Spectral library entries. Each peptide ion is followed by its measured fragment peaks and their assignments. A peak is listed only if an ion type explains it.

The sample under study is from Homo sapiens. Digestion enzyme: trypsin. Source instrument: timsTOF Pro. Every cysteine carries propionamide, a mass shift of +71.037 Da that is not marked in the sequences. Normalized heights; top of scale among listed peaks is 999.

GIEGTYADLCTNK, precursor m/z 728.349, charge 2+
    362.204 : 169 <y3>
    458.225 : 116 <b5>
    504.211 : 114 <int DLCT>
    603.277 : 162 <b6-H2O>
    649.336 : 141 <y5>
    764.364 : 636 <y6>
    835.402 : 629 <y7>
    998.460 : 999 <y8>
    1099.509 : 170 <y9>
    1156.530 : 329 <y10>
    1285.574 : 381 <y11>
Match confidence: very strong

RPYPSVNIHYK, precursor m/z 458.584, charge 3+
    254.163 : 364 <b2>
    292.153 : 87 <b5-H2O++>
    310.181 : 81 <y2>
    365.193 : 190 <int NIH>
    389.229 : 216 <a3>
    417.226 : 999 <b3>
    447.238 : 193 <y3>
    560.322 : 200 <y4>
    583.300 : 276 <b5-H2O>
    601.309 : 868 <b5>
    657.334 : 122 <y5-NH3>
    674.360 : 343 <y5>
    814.418 : 230 <b7>
    843.441 : 135 <y7-NH3>
    860.476 : 126 <y7>
Match confidence: very strong

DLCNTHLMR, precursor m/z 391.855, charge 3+
    306.159 : 187 <y2>
    329.182 : 128 <y5++>
    382.192 : 43 <int HLM>
    386.201 : 59 <y6++>
    419.244 : 730 <y3>
    539.276 : 134 <y4-NH3>
    556.304 : 999 <y4>
    639.337 : 130 <y5-H2O>
    657.348 : 777 <y5>
    753.383 : 81 <y6-H2O>
    754.365 : 96 <y6-NH3>
    771.392 : 533 <y6>
    928.412 : 487 <y7-NH3>
    945.446 : 211 <y7>
Match confidence: very strong